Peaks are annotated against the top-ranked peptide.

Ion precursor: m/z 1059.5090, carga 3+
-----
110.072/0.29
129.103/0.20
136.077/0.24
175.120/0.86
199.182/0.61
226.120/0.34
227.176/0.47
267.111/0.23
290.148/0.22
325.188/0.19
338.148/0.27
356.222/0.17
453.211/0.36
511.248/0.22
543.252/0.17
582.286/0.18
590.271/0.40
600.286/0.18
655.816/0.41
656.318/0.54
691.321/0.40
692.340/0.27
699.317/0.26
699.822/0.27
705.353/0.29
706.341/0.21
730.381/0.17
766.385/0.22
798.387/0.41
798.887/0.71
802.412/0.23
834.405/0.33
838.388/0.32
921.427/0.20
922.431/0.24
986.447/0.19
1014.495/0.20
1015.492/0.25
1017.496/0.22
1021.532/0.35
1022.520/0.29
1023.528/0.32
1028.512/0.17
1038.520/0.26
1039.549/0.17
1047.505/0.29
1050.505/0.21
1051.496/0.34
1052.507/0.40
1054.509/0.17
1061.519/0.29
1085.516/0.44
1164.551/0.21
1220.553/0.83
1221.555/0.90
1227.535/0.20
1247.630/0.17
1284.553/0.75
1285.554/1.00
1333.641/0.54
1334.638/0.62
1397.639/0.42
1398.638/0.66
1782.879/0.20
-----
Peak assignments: 110.072 -> H immonium; 136.077 -> Y immonium; 175.120 -> y1; 199.182 -> a2; 227.176 -> b2; 290.148 -> y2; 325.188 -> PQV internal; 356.222 -> b3; 453.211 -> y3; 590.271 -> y4; 655.816 -> b11^2; 656.318 -> b11^2 M+1; 691.321 -> y5; 699.317 -> y11^2; 699.822 -> y11^2 M+1; 705.353 -> b12^2; 798.387 -> b14^2; 798.887 -> b14^2 M+1; 838.388 -> y6; 921.427 -> y7-CH4SO; 1014.495 -> b8; 1015.492 -> b8 M+1; 1023.528 -> b19-H2O^2; 1085.516 -> b9; 1164.551 -> b10-H2O; 1220.553 -> y10-CH4SO; 1221.555 -> y10-CH4SO M+1; 1227.535 -> y9; 1284.553 -> y10; 1285.554 -> y10 M+1; 1333.641 -> y11-CH4SO; 1334.638 -> y11-CH4SO M+1; 1397.639 -> y11; 1398.638 -> y11 M+1
Peptide call: LLEMNLM(diox)HAPQVADAILGNQM(ox)FTHYDR
Match probability: 50%
Not ruled out: LLEM(diox)NLMHAPQVADAILGNQM(ox)FTHYDR, probability 35%
Protein: Clathrin heavy chain 1 (CLTC, Q00610); Protein positions: 584-610; Organism: Homo sapiens

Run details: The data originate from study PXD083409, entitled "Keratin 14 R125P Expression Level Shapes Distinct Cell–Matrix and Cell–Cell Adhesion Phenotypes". The sample was taken from Homo sapiens. Recorded for this sample: material: integrin adhesion complexes from keratinocytes; time: 72 h culture; extract: DTBP-crosslinked integrin adhesion complex isolation, in-gel trypsin digestion. Digestion was done with trypsin. MS used: Q Exactive HF.